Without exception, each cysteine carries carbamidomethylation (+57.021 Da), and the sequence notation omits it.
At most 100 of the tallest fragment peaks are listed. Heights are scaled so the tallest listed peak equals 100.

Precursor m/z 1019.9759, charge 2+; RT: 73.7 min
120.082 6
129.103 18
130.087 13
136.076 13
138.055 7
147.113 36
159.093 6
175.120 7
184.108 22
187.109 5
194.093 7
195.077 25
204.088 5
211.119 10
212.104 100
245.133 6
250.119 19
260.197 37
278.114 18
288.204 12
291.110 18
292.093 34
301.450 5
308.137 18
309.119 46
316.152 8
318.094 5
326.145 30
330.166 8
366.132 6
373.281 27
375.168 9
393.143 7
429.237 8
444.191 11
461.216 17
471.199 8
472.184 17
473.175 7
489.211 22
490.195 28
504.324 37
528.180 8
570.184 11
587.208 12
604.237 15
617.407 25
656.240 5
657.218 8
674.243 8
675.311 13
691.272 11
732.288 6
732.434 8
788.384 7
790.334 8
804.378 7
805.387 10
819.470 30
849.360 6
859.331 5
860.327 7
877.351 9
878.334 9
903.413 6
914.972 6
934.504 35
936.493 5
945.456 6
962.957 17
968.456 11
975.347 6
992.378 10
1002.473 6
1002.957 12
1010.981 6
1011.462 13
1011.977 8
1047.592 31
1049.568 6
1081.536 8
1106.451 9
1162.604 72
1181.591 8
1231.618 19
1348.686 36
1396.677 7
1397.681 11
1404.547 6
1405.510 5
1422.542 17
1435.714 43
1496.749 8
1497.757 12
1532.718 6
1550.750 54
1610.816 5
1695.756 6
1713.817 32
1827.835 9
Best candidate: NPNYDSWDLDSDIMLIK, almost certain, 99%
Modifications: none; Elemental formula: C90H135N21O31S; Error: +0.9 ppm; Matched intensity: 72%; Bonds covered: 16 of 16; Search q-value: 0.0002; From protein: trypsin (prss59.1, F1R894); Position in protein: 93-109; Order taken from the database: none
Assignments:
212.104 b2
1162.604 y10
1550.750 y13
309.119 b3-NH3
1435.714 y12
260.197 y2
504.324 y4
1348.686 y11
147.113 y1
934.504 y8
1713.817 y14
326.145 b3
819.470 y7
490.195 int. PNYD
373.281 y3
617.407 y5
195.077 b2-NH3
184.108 a2
489.211 b4
250.119 int. NY-CO
278.114 int. NY
308.137 b3-H2O
129.103 y1-H2O
472.184 b4-NH3
1422.542 b12
461.216 a4
962.957 y16++
604.237 b5
130.087 y1-NH3
1011.462 p-NH3++
136.076 imm Y
587.208 b5-NH3
691.272 b6
992.378 b8
1827.835 y15
375.168 int. PNY
877.351 b7
316.152 int. LDS
674.243 b6-NH3
732.434 y6
471.199 b4-H2O
393.143 int. NYD
860.327 b7-NH3
194.093 b2-H2O
366.132 int. YDS
245.133 int. IM
1010.981 p-H2O++
1404.547 b12-H2O
849.360 a7
975.347 b8-NH3
159.093 imm W
1405.510 b12-NH3
859.331 b7-H2O
318.094 int. DSD

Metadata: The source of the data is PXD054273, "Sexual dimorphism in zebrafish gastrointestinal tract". Organism of origin: Danio rerio. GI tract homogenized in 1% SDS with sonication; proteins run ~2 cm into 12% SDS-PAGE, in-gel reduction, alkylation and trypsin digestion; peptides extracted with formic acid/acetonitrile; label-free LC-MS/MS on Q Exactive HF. The sample: material: gastrointestinal tract. The proteins had been digested by trypsin. Spectra were recorded on Q Exactive HF using HCD fragmentation.